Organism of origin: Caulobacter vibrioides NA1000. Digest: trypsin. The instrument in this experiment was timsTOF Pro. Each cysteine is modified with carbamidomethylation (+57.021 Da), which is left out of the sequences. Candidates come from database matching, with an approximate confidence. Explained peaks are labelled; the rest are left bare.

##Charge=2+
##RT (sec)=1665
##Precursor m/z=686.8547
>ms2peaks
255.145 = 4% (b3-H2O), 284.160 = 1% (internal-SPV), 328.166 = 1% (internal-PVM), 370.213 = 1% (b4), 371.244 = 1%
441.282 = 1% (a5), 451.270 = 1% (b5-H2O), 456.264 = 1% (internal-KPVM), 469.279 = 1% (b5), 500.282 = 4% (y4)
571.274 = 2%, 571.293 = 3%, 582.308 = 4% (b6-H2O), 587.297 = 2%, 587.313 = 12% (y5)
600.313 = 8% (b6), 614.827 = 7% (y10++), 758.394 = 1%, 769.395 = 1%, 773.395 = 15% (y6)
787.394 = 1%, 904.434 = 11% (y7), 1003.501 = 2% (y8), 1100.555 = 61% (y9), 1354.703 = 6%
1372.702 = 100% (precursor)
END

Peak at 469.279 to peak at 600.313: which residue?
The gap equals 131.034 and corresponds to methionine (M), which has a residue mass of 131.040.

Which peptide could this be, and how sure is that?
GSKPVMWSPVER
Estimated confidence: 99%

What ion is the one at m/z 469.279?
The identity of the m/z 469.279 peak is b5: the first 5 residues (GSKPV), charge 1+.